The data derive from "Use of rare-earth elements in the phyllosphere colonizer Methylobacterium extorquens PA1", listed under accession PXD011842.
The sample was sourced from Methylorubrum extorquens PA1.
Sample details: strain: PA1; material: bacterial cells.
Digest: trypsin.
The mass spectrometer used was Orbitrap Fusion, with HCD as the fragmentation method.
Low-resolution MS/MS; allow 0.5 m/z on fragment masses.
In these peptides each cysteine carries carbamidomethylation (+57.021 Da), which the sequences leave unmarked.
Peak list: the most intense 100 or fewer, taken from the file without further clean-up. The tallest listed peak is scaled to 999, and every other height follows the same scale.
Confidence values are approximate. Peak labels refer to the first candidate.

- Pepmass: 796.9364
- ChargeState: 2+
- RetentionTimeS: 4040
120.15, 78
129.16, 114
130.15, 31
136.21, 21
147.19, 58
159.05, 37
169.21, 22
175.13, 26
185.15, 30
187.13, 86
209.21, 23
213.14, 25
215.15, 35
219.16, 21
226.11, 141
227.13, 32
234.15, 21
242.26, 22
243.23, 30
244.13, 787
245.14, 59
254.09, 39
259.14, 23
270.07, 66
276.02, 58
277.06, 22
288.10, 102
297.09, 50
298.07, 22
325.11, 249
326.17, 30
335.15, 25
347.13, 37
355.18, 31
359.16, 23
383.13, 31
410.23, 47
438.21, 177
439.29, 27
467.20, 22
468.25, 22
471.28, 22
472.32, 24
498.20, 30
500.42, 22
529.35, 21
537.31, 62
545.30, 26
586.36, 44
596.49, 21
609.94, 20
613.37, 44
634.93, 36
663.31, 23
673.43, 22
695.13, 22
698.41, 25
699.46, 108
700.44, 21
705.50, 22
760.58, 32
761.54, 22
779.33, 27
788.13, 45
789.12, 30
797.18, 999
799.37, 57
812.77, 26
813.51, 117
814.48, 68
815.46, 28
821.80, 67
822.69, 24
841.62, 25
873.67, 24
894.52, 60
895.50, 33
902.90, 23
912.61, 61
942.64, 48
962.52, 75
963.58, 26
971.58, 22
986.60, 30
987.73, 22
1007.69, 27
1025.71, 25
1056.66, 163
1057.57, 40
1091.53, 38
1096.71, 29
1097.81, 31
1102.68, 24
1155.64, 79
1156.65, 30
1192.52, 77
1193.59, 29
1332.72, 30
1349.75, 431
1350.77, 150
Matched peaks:
m/z 147.19: y1
m/z 244.13: y2
m/z 359.16: y3
m/z 472.32: y4
m/z 529.35: y5
m/z 586.36: y6
m/z 699.46: y7
m/z 814.48: y8
m/z 942.64: y9
m/z 1056.66: y10
m/z 1155.64: y11
m/z 634.93: y12^2
m/z 254.09: b3
m/z 325.11: b4
m/z 438.21: b5
m/z 537.31: b6
m/z 894.52: b9
m/z 1007.69: b10
m/z 1349.75: b14
m/z 129.16: y1-18
m/z 1332.72: b14-17
m/z 226.11: a3
m/z 410.23: a5
m/z 439.29: b5 isotope
m/z 700.44: y7 isotope
m/z 815.46: y8 isotope
m/z 895.50: b9 isotope
m/z 1057.57: y10 isotope
m/z 1156.65: y11 isotope
m/z 1350.77: b14 isotope
Possible sequences:
- [Gln->pyro-Glu]-QAAALVNKDLGGLDPK [confident, 99%]
Formula: C70H117N19O23 | Explained intensity: 48% | Backbone bonds with an ion: 13 of 15 | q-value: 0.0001 | From protein: Fumarate hydratase class II (fumC, A0A2N9AQV0) | Position in protein: 60-75 | Organism: Methylorubrum extorquens | Order not fixed by the main ion series: Q1-A3